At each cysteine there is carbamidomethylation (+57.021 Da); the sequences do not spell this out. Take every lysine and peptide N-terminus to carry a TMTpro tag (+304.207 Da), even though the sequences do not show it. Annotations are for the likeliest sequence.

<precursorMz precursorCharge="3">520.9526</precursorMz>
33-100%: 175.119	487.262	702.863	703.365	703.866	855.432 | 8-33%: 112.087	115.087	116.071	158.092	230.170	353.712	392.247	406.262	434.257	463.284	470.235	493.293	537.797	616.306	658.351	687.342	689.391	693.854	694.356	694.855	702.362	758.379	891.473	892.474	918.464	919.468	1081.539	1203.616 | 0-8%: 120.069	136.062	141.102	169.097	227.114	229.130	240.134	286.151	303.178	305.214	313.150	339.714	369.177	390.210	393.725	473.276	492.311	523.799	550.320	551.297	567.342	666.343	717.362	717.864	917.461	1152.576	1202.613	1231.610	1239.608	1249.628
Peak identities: y1 +R = 175.119, y3 +GA = 303.178, y4 +S = 390.210, y5 +P = 487.262, y6 +E = 616.306, y7 +A = 687.342, y8 +A = 758.379, y9 +P = 855.432, b1 +S = 392.247, b2 +A = 463.284, b3 +S = 550.320, b4++ +R = 353.712, b7++ +PAA = 473.276, b8++ +E = 537.797, b11++ +PSG = 658.351, y1-NH3 = 158.092, y2-NH3 = 229.130, y3-NH3 = 286.151, y5-NH3 = 470.235, y11-NH3 = 1081.539, y12-NH3 = 1152.576, b4-NH3 = 689.391, b5-NH3++ = 393.725, internal PA-CO = 141.102, internal PA = 169.097, internal PAA = 240.134, internal PSGA = 313.150, internal PAAE = 369.177, R-NH3 immonium = 112.087, whole tag = 305.214
First choice: SASRPAAEPSGAR (prob. 99%)
Modified residues: only the fixed ones
Molecular formula: C58[13C]7H110N20[15N]2O22
Calculated mass: 1559.8341 Da
Mass error: +1.2 ppm
Bond coverage: 12 of 12
Source protein: Protein FAM171A2 (FAM171A2, A8MVW0)
Order not fixed by the main ion series: none

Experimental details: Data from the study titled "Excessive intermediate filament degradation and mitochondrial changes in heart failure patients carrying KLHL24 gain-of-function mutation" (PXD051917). Organism(s): Homo sapiens. enzyme=trypsin. MS/MS on Orbitrap Exploris 480, fragmentation by HCD.